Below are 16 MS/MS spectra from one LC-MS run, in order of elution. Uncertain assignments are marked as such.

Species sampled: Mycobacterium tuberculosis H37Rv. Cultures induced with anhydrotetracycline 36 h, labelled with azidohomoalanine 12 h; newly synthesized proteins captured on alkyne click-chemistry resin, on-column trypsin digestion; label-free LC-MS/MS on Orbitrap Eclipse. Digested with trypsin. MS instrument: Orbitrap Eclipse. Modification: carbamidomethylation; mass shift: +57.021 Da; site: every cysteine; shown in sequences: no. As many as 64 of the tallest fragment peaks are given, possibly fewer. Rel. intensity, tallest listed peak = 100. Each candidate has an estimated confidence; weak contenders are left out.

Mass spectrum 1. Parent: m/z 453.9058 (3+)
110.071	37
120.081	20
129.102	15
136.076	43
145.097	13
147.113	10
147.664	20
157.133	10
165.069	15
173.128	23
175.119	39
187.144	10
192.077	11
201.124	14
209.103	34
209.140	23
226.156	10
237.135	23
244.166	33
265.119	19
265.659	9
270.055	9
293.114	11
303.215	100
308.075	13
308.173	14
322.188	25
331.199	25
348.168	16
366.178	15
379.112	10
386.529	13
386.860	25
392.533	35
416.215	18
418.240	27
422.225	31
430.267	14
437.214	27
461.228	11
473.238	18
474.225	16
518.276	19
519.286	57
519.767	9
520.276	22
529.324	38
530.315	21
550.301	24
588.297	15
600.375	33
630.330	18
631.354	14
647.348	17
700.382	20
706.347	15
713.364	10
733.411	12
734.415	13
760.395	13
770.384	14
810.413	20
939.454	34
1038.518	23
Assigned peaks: none made
Peptide call: not identified
Precursor neutral mass: 1358.696 Da

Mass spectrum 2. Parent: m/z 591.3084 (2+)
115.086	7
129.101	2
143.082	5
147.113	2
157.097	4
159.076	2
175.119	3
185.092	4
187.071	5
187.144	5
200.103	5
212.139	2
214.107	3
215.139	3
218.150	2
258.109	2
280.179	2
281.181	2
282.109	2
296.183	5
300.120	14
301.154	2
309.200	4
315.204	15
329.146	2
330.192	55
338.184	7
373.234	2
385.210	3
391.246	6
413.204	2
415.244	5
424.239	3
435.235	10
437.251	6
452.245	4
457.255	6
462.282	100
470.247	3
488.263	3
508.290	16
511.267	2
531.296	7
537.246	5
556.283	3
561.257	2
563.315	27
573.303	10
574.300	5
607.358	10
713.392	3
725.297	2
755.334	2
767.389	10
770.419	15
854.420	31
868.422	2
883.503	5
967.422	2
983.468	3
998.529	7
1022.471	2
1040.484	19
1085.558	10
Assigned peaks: none made
Peptide call: none found
Precursor neutral mass: 1180.602 Da
Part of the spectrum fits: AAGESCVAVYR (2+), giving b2 143.082, y1 175.119, b3 200.103, b4 329.146, y2 338.184, y3 437.251, y4 508.290, y5 607.358, y6 767.389, y7 854.420, y8 983.468, y9 1040.484

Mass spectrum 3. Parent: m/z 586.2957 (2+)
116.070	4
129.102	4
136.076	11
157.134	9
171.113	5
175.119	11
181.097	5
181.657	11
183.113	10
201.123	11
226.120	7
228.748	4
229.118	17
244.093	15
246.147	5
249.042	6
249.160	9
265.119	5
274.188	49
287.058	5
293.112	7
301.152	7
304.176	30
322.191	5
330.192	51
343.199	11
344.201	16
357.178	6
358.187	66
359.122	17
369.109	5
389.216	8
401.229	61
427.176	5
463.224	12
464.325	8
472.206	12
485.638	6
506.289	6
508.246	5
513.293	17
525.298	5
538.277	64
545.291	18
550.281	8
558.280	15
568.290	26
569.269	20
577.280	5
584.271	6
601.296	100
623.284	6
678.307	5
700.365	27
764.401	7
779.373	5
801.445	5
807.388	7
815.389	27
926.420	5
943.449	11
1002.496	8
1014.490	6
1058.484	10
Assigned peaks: none made
Peptide call: no confident match
Precursor neutral mass: 1170.577 Da

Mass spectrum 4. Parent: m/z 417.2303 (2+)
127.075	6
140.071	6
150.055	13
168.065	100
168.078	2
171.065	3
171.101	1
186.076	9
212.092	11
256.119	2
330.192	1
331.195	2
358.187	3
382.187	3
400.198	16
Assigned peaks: none made
Peptide call: no confident match
Precursor neutral mass: 832.446 Da

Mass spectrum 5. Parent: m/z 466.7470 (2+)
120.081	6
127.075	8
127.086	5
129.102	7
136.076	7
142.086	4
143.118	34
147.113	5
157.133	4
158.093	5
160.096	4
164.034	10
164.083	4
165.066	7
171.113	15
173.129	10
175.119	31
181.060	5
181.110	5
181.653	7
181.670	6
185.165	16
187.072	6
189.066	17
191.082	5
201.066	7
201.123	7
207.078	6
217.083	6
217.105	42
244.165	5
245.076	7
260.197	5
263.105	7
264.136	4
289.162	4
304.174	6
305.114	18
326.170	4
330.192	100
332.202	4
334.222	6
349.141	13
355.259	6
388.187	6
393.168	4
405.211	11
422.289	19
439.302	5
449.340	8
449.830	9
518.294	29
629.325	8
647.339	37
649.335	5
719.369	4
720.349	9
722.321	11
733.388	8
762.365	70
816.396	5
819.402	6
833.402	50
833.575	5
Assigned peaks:
  175.119 y1 +R
  647.339 y5
  762.365 y6 +D
  833.402 y7 +A
  171.113 b2 +VA
  158.093 y1-NH3
  304.174 y2-H2O
  629.325 y5-H2O
  143.118 a2
  120.081 immonium F
Peptide call: VADPIDFR
Est. probability: 60%
Other contenders: none of these [40%]
Precursor neutral mass: 931.479 Da

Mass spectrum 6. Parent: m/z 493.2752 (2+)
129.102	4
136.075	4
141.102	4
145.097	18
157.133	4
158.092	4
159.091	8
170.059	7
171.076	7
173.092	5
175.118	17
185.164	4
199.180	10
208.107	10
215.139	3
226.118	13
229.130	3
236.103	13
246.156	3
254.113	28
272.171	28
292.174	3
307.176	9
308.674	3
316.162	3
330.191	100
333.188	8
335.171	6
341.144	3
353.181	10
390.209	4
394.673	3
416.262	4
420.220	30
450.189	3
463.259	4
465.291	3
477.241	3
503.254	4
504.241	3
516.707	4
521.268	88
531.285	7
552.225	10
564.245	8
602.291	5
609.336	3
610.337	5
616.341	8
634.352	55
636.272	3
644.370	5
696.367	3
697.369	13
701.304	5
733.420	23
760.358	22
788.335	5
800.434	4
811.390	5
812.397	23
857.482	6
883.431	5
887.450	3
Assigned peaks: none made
Peptide call: not identified
Precursor neutral mass: 984.536 Da

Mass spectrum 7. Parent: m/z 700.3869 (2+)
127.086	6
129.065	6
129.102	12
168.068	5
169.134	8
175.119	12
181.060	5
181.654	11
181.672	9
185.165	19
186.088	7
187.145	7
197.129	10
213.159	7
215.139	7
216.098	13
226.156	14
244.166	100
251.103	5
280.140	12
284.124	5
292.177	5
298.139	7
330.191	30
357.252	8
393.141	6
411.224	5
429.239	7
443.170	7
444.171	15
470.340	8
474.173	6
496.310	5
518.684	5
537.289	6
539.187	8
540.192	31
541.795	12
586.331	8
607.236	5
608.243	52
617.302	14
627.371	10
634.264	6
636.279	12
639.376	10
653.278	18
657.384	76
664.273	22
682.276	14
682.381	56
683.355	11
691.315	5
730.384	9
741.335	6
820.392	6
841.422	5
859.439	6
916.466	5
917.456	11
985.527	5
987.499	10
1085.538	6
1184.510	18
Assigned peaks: none made
Peptide call: none found
Precursor neutral mass: 1398.759 Da

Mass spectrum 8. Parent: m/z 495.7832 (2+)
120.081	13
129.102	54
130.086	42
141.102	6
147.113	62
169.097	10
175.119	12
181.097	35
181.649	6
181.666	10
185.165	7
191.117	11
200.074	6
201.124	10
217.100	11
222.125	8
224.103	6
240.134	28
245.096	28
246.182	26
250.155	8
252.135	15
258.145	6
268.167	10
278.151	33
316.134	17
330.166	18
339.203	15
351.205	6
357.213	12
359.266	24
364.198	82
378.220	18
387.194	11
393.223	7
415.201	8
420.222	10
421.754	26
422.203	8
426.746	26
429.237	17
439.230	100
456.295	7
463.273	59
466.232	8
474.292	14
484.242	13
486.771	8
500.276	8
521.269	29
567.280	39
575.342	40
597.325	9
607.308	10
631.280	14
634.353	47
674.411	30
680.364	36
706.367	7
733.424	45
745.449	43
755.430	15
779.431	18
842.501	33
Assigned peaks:
  175.119 y1 +R
  634.353 y6
  733.424 y7 +V
  258.145 b3 +LGS
  357.213 b4 +V
  240.134 b3-H2O
  339.203 b4-H2O
Peptide call: LGSVTSSALR
Est. probability: 50%
Other contenders: none of these [50%]
Precursor neutral mass: 989.552 Da
Apparently also in the isolation window: M[Oxidation]PAVTDLVK (2+), giving y1 147.113, b2 245.096, y2 246.182, b3 316.134, y3 359.266, b4 415.201, y4 474.292, y5 575.342, b6 631.280, y6 674.411, y7 745.449, y8 842.501

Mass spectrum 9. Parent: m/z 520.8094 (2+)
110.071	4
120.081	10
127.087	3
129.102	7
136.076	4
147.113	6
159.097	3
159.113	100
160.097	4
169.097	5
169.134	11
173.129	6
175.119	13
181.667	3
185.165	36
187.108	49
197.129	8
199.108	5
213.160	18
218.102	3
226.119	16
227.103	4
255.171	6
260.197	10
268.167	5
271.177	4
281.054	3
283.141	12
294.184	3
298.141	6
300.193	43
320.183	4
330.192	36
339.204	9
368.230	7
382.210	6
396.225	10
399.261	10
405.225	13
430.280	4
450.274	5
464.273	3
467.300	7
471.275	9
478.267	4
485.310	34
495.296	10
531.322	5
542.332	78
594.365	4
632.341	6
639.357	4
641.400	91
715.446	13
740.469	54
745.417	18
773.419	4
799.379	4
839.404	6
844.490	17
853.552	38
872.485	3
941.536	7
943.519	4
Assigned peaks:
  175.119 y1 +R
  531.322 y5
  715.446 y7 +AL
  844.490 y8 +E
  941.536 y9 +P
  471.275 y9^2
  197.129 b2 +VP
  271.177 y2-NH3
  169.134 a2
Peptide call: VPEALAATLR
Est. probability: 70%
Other contenders: none of these [30%]
Precursor neutral mass: 1039.604 Da
Apparently also in the isolation window: SVIVVGPQLK (2+), giving y1 147.113, b2 187.108, y2 260.197, b3 300.193, b4 399.261, y4 485.310, y5 542.332, y6 641.400, y7 740.469, y8 853.552

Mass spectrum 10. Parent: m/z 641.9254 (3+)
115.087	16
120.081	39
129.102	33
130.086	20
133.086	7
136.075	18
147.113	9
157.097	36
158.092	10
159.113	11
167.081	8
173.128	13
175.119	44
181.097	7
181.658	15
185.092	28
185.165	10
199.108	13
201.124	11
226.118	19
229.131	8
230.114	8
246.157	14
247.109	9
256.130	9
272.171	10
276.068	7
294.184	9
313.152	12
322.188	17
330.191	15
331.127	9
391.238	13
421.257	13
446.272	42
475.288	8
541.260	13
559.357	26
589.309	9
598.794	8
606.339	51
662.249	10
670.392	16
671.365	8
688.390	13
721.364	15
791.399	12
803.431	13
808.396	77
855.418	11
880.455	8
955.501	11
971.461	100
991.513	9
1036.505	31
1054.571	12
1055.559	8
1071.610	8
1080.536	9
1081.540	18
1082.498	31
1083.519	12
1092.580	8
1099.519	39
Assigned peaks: none made
Peptide call: unidentified
Precursor neutral mass: 1922.754 Da

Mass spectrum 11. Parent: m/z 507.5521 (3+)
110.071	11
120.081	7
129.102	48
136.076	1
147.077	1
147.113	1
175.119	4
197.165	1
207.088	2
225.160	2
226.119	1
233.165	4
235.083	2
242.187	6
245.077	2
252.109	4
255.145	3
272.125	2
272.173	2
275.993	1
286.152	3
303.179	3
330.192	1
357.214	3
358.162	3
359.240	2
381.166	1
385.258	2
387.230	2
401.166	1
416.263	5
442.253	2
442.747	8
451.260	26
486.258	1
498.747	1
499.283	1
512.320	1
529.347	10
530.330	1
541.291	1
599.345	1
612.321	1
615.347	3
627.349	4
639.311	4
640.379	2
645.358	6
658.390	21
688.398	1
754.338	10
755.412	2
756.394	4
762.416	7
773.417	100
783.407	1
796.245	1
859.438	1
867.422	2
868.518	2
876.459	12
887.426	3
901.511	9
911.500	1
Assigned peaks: none made
Peptide call: unknown
Precursor neutral mass: 1519.634 Da
Part of the spectrum fits: LKDELLRQ (2+), giving y1 147.077, b2 242.187, y2 303.179, b3 357.214, y3 416.263, b4 486.258, y4 529.347, y5 658.390, y6 773.417, y7 901.511

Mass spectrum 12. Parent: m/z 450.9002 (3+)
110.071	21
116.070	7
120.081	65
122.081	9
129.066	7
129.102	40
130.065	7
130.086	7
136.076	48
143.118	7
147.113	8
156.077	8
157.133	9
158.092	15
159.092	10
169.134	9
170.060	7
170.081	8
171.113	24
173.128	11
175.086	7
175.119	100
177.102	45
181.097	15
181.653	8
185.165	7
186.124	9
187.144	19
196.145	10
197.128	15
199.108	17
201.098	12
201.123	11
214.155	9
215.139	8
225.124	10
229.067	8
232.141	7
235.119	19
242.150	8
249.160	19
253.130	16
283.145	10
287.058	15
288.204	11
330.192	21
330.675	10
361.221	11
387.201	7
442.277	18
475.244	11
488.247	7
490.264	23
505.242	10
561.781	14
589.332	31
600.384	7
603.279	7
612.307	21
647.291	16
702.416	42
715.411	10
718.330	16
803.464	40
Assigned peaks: none made
Peptide call: none found
Precursor neutral mass: 1349.679 Da

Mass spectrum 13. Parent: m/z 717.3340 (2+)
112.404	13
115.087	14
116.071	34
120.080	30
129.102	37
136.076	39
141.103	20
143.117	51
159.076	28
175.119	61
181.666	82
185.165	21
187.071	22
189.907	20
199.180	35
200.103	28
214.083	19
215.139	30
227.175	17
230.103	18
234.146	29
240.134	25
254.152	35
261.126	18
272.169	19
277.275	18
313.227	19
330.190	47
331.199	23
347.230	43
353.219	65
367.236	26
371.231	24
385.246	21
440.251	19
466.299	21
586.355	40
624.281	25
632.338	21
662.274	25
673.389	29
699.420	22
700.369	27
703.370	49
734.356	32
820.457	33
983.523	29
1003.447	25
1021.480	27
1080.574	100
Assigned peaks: none made
Peptide call: unassigned
Precursor neutral mass: 1432.653 Da
Part of the spectrum fits: ILQPYFSPAALSK (2+), giving b2 227.175, y2 234.146, y3 347.230, y6 586.355, y7 673.389, y8 820.457, y9 983.523, y10 1080.574

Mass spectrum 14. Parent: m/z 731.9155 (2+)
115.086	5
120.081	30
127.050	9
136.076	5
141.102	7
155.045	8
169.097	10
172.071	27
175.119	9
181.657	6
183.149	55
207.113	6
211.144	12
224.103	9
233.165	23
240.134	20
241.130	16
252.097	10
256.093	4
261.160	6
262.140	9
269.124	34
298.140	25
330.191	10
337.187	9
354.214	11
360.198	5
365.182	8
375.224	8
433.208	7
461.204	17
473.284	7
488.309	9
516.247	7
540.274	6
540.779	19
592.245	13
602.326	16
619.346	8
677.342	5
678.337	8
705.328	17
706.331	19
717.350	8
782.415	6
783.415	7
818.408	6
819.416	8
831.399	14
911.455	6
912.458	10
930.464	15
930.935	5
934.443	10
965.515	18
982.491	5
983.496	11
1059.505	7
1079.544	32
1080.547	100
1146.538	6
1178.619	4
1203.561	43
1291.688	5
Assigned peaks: none made
Peptide call: no reliable match
Precursor neutral mass: 1461.816 Da
Part of the spectrum fits: GNPLPAEYMLLDK (2+), giving b2 172.071, y2 262.140, b3 269.124, y3 375.224, y4 488.309, y5 619.346, y6 782.415, y7 911.455, y8 982.491, y9 1079.544

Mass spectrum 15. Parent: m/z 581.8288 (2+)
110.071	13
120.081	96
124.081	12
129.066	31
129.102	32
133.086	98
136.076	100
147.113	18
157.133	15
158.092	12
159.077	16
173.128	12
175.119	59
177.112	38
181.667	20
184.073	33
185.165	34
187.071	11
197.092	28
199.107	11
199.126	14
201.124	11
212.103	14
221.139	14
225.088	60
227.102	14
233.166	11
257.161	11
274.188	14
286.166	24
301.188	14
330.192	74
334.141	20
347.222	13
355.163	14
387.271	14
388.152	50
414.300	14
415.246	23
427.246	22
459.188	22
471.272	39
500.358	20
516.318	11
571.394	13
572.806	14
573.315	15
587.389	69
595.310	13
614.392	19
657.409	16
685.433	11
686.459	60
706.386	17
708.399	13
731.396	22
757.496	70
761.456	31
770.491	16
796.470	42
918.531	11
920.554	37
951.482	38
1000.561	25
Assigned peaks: none made
Peptide call: unassigned
Precursor neutral mass: 1161.643 Da

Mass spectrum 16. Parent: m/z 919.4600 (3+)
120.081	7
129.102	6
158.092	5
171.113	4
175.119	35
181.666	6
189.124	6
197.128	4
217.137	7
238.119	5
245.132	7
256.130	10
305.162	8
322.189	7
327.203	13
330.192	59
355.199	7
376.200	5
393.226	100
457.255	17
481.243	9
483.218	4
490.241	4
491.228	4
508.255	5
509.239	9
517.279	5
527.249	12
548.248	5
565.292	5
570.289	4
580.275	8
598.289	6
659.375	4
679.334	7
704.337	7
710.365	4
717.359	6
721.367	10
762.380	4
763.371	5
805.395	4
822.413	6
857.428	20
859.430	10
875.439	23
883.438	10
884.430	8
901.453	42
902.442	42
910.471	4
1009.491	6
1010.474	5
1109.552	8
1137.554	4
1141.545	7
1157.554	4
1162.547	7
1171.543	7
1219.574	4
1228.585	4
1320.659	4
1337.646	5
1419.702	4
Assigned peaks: none made
Peptide call: no confident match
Precursor neutral mass: 2755.358 Da